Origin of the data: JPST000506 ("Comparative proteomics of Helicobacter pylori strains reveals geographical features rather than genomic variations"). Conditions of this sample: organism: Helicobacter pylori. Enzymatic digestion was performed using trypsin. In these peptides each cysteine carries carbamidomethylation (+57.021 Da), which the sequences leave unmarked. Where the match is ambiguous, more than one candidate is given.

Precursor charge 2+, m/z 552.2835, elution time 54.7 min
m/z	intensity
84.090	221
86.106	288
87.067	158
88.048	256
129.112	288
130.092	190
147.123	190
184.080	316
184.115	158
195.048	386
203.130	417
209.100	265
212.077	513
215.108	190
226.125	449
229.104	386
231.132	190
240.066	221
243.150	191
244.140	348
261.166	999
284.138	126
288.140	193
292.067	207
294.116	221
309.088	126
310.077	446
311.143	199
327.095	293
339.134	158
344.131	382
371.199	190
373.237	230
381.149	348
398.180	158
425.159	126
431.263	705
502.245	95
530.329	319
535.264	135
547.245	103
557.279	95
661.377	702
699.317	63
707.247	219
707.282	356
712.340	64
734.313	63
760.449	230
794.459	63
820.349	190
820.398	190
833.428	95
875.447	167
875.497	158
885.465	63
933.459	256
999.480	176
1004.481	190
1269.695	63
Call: VAILCENER
Match confidence: 90%
Chemical formula: C45H78N14O16S
Precursor mass error: +7.6 ppm
Share of listed intensity explained: 9%
Backbone bonds with an ion: 5 of 8
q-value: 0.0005
Observed mass: 1102.552 Da
Order not shown by the fragments: E6-R9
Peak identities:
84.090	221	none
86.106	288	none
87.067	158	none
88.048	256	none
129.112	288	immonium R
130.092	190	none
147.123	190	none
184.080	316	none
184.115	158	none
195.048	386	none
203.130	417	none
209.100	265	none
212.077	513	none
215.108	190	none
226.125	449	none
229.104	386	none
231.132	190	none
240.066	221	none
243.150	191	none
244.140	348	none
261.166	999	none
284.138	126	none
288.140	193	none
292.067	207	none
294.116	221	none
309.088	126	none
310.077	446	none
311.143	199	none
327.095	293	none
339.134	158	none
344.131	382	none
371.199	190	none
373.237	230	none
381.149	348	none
398.180	158	none
425.159	126	none
431.263	705	none
502.245	95	none
530.329	319	none
535.264	135	none
547.245	103	y4
557.279	95	none
661.377	702	none
699.317	63	none
707.247	219	none
707.282	356	y5
712.340	64	none
734.313	63	none
760.449	230	none
794.459	63	none
820.349	190	y6
820.398	190	none
833.428	95	none
875.447	167	none
875.497	158	none
885.465	63	none
933.459	256	y7
999.480	176	none
1004.481	190	y8
1269.695	63	none